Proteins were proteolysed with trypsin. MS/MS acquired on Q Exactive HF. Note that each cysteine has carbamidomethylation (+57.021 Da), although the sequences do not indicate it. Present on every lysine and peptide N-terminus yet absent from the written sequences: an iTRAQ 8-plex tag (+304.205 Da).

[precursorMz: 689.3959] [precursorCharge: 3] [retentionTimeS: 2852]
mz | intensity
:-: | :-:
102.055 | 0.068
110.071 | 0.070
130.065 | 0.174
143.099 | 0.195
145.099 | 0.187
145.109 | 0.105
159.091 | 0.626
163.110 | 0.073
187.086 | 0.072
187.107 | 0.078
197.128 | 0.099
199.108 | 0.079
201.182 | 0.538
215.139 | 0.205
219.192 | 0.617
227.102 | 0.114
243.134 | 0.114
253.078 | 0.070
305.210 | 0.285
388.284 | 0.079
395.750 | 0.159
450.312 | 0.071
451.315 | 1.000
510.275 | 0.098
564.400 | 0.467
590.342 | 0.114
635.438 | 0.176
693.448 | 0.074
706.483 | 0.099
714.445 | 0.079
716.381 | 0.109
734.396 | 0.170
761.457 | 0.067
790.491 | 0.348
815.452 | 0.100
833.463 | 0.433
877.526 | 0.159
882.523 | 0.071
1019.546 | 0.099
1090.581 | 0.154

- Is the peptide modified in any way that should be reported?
  No modifications to list.

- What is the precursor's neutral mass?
  2065.166 Da, found by subtracting 1.00728 from the m/z and multiplying the difference by 3.

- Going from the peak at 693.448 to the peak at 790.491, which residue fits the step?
  A difference of 97.043 is observed; it matches proline (P), residue mass 97.053.

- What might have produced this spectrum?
  GLDGSVWAVSPELK, 99%

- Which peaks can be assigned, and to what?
  102.06,imm(E)
159.09,imm(W)
187.11,internal SV
199.11,internal PE-CO
215.14,internal EL-CO
227.10,internal PE
243.13,internal EL
305.21,cleaved tag
395.75,y4 2+
451.32,y1
564.40,y2
590.34,b3
693.45,y3
716.38,b5-H2O
734.40,b5
790.49,y4
815.45,b6-H2O
833.46,b6
877.53,y5
1019.55,b7
1090.58,b8

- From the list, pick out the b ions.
  b3, b5, b6, b7 and b8.

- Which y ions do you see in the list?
  y1, y2, y3, y4 and y5.

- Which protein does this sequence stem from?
  Profilin (C7M84_023602, A0A423U3D0), residues 35 to 48; number of other genes with the same peptide: 1.